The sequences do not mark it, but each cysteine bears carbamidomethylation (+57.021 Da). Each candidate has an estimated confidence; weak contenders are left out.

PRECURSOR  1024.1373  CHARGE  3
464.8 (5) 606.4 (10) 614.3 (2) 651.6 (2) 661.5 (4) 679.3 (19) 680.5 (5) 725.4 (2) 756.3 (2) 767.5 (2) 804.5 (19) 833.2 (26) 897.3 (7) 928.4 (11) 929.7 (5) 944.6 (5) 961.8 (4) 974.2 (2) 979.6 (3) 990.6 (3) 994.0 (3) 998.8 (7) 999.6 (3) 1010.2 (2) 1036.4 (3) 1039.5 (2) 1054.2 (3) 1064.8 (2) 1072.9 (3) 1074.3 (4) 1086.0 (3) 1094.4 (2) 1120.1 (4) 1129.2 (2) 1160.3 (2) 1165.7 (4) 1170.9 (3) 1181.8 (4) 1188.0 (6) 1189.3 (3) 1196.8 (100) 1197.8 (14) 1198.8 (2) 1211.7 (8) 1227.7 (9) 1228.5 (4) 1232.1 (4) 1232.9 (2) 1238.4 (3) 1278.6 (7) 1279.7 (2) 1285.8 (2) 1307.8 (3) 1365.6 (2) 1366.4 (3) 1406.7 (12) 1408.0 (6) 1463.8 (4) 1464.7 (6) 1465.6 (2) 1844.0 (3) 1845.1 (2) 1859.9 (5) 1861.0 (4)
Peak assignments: [(928.4, "y10"), (1227.7, "y13"), (614.3, "y13++"), (804.5, "y17++"), (833.2, "y18++"), (1196.8, "y25++"), (1232.1, "y26++"), (1365.6, "y29++"), (679.3, "b8"), (1278.6, "b14"), (1406.7, "b15"), (1463.8, "b16"), (1844.0, "b20"), (1228.5, "y13 iso1"), (1279.7, "b14 iso1"), (1845.1, "b20 iso1")]
Best candidate: GLP(ox)GPP(ox)GAP(ox)GPQGFQGPPGEP(ox)GEPGGSGP(ox)MGPR
P(correct): 0.25
Alternative assignments: GLP(ox)GPP(ox)GAPGP(ox)QGFQGPPGEP(ox)GEP(ox)GGSGPMGPR - 0.10

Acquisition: The sample comes from Mus musculus. The sample: strain: C57BL/6J; material: soleus muscle; treatment: hypergravity. The protein sample was treated with trypsin for digestion. Recorded on LTQ Orbitrap Elite. Low-resolution MS/MS; allow 0.5 m/z on fragment masses.